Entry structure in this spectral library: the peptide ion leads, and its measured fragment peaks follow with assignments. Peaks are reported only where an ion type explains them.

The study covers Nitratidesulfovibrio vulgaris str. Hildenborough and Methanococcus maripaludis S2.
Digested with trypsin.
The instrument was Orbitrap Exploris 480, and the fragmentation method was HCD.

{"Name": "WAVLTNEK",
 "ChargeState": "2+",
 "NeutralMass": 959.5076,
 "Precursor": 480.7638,
 "peakList": [[129.103, 15, "y1-H2O"], [130.087, 5, "y1-NH3"], [147.114, 11, "y1"], [159.092, 93, "immonium W"], [230.130, 41, "a2"], [258.124, 45, "b2"], [276.157, 10, "y2"], [284.199, 7, "internal-AVL"], [345.143, 7, "internal-TNE"], [357.193, 8, "b3"], [373.174, 10, "y3-NH3"], [390.200, 24, "y3"], [472.249, 26, "precursor-NH3++"], [473.241, 4, "y4-H2O"], [474.223, 8, "y4-NH3"], [491.249, 51, "y4"], [586.325, 5, "y5-H2O"], [604.332, 67, "y5"], [685.396, 8, "y6-H2O"], [686.381, 4, "y6-NH3"], [703.402, 95, "y6"], [756.426, 4, "y7-H2O"], [774.440, 100, "y7"]]}
Confidence in the match: 99%

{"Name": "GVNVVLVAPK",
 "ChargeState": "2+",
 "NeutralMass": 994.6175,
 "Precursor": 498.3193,
 "peakList": [[101.108, 4, "immonium K"], [129.103, 100, "a2"], [130.087, 2, "y1-NH3"], [141.103, 2, "internal-AP-CO"], [147.113, 7, "y1"], [157.098, 16, "b2"], [169.098, 2, "internal-AP"], [185.166, 3, "internal-VL-CO"], [186.124, 17, "internal-VN-CO"], [213.161, 4, "internal-VL"], [214.120, 10, "internal-VN"], [226.155, 3, "y2-H2O"], [244.167, 30, "y2"], [268.168, 1, "internal-VAP"], [271.142, 25, "b3"], [312.229, 6, "internal-VVL"], [313.189, 6, "internal-VNV"], [315.204, 20, "y3"], [342.215, 6, "a4"], [353.183, 1, "b4-NH3"], [370.211, 7, "b4"], [383.268, 3, "internal-VLVA"], [414.273, 9, "y4"], [426.273, 6, "internal-NVVL"], [469.280, 2, "b5"], [527.357, 22, "y5"], [582.364, 1, "b6"], [626.427, 52, "y6"], [725.495, 13, "y7"], [822.513, 4, "y8-NH3"], [839.540, 27, "y8"]]}
Confidence in the match: 99%

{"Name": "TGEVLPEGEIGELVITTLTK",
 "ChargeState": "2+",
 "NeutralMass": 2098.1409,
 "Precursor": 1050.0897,
 "peakList": [[102.056, 5, "immonium E"], [129.103, 14, "y1-H2O"], [147.114, 5, "y1"], [159.077, 13, "b2"], [183.149, 3, "internal-LP-CO"], [185.166, 4, "internal-VL-CO"], [187.073, 4, "internal-GE"], [199.110, 4, "internal-PE-CO"], [201.125, 5, "internal-EV-CO"], [211.145, 4, "internal-LP"], [213.161, 5, "internal-VL"], [215.141, 5, "internal-IT"], [227.103, 9, "internal-PE"], [229.120, 12, "internal-EV"], [248.162, 6, "y2"], [260.126, 4, "a3"], [270.111, 4, "b3-H2O"], [284.126, 4, "internal-PEG"], [286.141, 18, "internal-GEV"], [288.120, 75, "b3"], [314.210, 4, "internal-VIT"], [359.195, 24, "a4"], [361.247, 4, "y3"], [369.179, 11, "b4-H2O"], [387.189, 95, "b4"], [399.226, 7, "internal-GEVL"], [413.168, 17, "internal-PEGE"], [462.294, 6, "y4"], [472.279, 33, "a5"], [482.264, 20, "b5-H2O"], [500.274, 40, "b5"], [526.253, 15, "internal-PEGEI"], [563.344, 18, "y5"], [583.279, 4, "internal-PEGEIG"], [597.325, 4, "b6"], [676.432, 15, "y6"], [775.495, 10, "y7"], [791.442, 5, "y15-H2O++"], [800.450, 58, "y15++"], [856.995, 17, "y16++"], [888.582, 10, "y8"], [912.434, 7, "b9"], [1017.621, 5, "y9"], [1025.518, 5, "b10"], [1074.645, 38, "y10"], [1187.731, 18, "y11"], [1316.760, 6, "y12"], [1373.796, 20, "y13"], [1502.843, 5, "y14"], [1503.855, 7, "y14 isotope"], [1582.870, 5, "y15-NH3"], [1599.896, 100, "y15"], [1712.986, 7, "y16"]]}
Confidence in the match: 99%

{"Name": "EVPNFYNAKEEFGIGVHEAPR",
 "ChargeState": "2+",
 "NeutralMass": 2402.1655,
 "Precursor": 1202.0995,
 "peakList": [[175.120, 2, "y1"], [201.124, 6, "a2"], [212.104, 13, "internal-PN"], [229.119, 3, "b2"], [272.173, 12, "y2"], [343.210, 16, "y3"], [359.173, 15, "internal-PNF"], [422.205, 2, "b4-H2O"], [472.254, 8, "y4"], [522.237, 5, "internal-PNFY"], [569.274, 5, "b5-H2O"], [587.285, 5, "b5"], [609.313, 17, "y5"], [636.280, 6, "internal-PNFYN"], [707.317, 6, "internal-PNFYNA"], [750.350, 3, "b6"], [765.405, 20, "y7"], [827.422, 3, "y15++"], [864.387, 2, "b7"], [878.490, 4, "y8"], [908.958, 5, "y16++"], [917.422, 3, "b8-H2O"], [918.412, 3, "b8-NH3"], [935.511, 17, "y9"], [982.491, 6, "y17++"], [1039.518, 2, "y18++"], [1079.535, 19, "y19-NH3++"], [1082.579, 14, "y10"], [1088.048, 100, "y19++"], [1137.579, 4, "y20++"], [1138.075, 8, "y20++ isotope"], [1174.561, 2, "b10-H2O"], [1175.557, 2, "b10-H2O isotope"], [1193.090, 30, "precursor-H2O++"], [1193.593, 68, "precursor-NH3++"], [1211.623, 13, "y11"], [1321.609, 3, "b11"], [1340.666, 18, "y12"], [1468.755, 12, "y13"], [1539.799, 7, "y14"], [1653.849, 7, "y15"], [1816.911, 4, "y16"]]}
Confidence in the match: 99%

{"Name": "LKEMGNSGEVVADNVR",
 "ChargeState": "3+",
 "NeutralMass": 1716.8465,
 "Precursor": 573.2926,
 "peakList": [[102.056, 8, "immonium E"], [104.054, 6, "immonium M"], [143.118, 5, "internal-VA-CO"], [171.114, 5, "internal-VA"], [171.150, 8, "internal-VV-CO"], [175.120, 14, "y1"], [187.073, 5, "internal-GE"], [199.147, 4, "internal-VV"], [242.188, 3, "b2"], [274.106, 3, "internal-SGE"], [274.190, 3, "y2"], [286.143, 2, "internal-GEV"], [287.653, 2, "y5++"], [337.186, 7, "y6++"], [371.232, 2, "b3"], [371.684, 2, "b7-H2O++"], [388.232, 21, "y3"], [400.194, 4, "b8-H2O++"], [465.213, 2, "b9-NH3++"], [473.723, 6, "b9++"], [502.275, 4, "b4"], [503.260, 41, "y4"], [523.266, 3, "y10++"], [559.295, 2, "b5"], [564.279, 4, "b11-NH3++"], [656.329, 2, "y6-NH3"], [673.365, 100, "y6"], [742.359, 2, "b7-H2O"], [743.350, 2, "b7-NH3"], [760.372, 3, "b7"], [772.434, 28, "y7"], [800.367, 3, "b8-NH3"], [817.393, 9, "b8"], [901.482, 5, "y8"], [928.418, 6, "b9-H2O"], [929.415, 8, "b9-NH3"], [946.433, 43, "b9"], [958.504, 3, "y9"], [1027.510, 3, "y10-H2O"], [1028.497, 4, "y10-NH3"], [1045.503, 27, "b10"]]}
Confidence in the match: 98%

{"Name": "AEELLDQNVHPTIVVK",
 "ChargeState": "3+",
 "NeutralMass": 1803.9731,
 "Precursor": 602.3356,
 "peakList": [[101.071, 5, "immonium Q"], [102.055, 29, "immonium E"], [110.072, 14, "immonium H"], [129.103, 25, "y1-H2O"], [130.086, 12, "y1-NH3"], [147.113, 31, "y1"], [173.092, 91, "a2"], [173.129, 47, "y3++"], [197.129, 6, "internal-TI-H2O"], [199.181, 6, "internal-LL-CO"], [201.087, 100, "b2"], [201.123, 21, "internal-LD-CO"], [215.139, 20, "internal-TI"], [225.125, 4, "internal-EL-H2O"], [227.175, 4, "internal-LL"], [228.172, 7, "y2-H2O"], [229.119, 5, "internal-LD"], [243.135, 13, "internal-EL"], [244.093, 5, "internal-DQ"], [246.182, 29, "y2"], [259.094, 7, "internal-EE"], [312.192, 3, "internal-PTI"], [330.130, 45, "b3"], [345.252, 6, "y3"], [354.167, 4, "internal-EEL-H2O"], [358.136, 8, "internal-DQN"], [372.176, 4, "internal-EEL"], [411.261, 8, "internal-PTIV"], [415.219, 5, "a4"], [438.271, 10, "y8-NH3++"], [443.216, 12, "b4"], [471.220, 4, "internal-LDQN"], [503.807, 7, "y9++"], [558.833, 9, "y10-H2O++"], [559.319, 24, "y10-NH3++"], [566.278, 4, "b10-H2O++"], [567.836, 15, "y10++"], [616.836, 9, "y11-NH3++"], [625.350, 73, "y11++"], [656.436, 62, "y6"], [681.893, 67, "y12++"], [738.435, 33, "y13++"], [775.481, 9, "y7-H2O"], [793.494, 45, "y7"], [802.957, 17, "y14++"], [892.563, 13, "y8"], [1006.609, 15, "y9"], [1134.663, 4, "y10"], [1249.693, 14, "y11"], [1362.782, 4, "y12"]]}
Confidence in the match: 99%